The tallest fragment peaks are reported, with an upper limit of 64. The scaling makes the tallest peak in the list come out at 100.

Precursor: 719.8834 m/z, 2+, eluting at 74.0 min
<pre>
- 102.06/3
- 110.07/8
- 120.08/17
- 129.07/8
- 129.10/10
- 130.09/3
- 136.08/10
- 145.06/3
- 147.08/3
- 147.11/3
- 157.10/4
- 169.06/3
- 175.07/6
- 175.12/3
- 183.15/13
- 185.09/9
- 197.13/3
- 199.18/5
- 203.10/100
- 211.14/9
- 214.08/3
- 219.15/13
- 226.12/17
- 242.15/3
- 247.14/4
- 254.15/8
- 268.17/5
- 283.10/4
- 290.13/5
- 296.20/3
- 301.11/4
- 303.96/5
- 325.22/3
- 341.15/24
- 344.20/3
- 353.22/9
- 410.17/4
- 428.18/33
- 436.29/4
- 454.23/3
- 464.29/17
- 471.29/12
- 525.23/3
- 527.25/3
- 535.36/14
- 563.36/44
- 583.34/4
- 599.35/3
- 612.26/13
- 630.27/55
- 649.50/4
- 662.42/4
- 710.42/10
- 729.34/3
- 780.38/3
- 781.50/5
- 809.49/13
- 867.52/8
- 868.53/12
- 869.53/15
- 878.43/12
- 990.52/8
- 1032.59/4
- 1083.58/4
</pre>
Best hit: FVPIGPVVPQDSPS
Match probability: 0.90
Modifications: none
Theoretical neutral mass: 1437.7504 Da
Mass error: +1.3 ppm
Matched intensity: 60%
Cleavages seen: 6 of 13
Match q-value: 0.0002
Source protein: Tastin (Troap, B7ZNG4)
Protein's organism: Mus musculus
Measured neutral mass: 1437.752 Da
Peak annotations:
  203.10 y(2)
  290.13 y(3)
  630.27 y(6)
  729.34 y(7)
  247.14 b(2)
  344.20 b(3)
  710.42 b(7)
  809.49 b(8)
  185.09 y(2)-H2O
  612.26 y(6)-H2O
  219.15 a(2)
  781.50 a(8)
  254.15 GPV internal
  268.17 PIG internal
  296.20 PVV internal
  341.15 PQD internal
  353.22 GPVV internal
  428.18 PQDS internal
  464.29 PIGPV internal
  525.23 PQDSP internal
  563.36 PIGPVV internal
  120.08 immonium F

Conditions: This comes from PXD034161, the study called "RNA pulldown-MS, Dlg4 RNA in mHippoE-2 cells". The material is from Mus musculus. Recorded for this sample: strain: mHippoE-2; material: hippocampal cell line lysate; extract: RNA pulldown, streptavidin-agarose, biotin elution. enzyme=trypsin. Acquired on Q Exactive HF.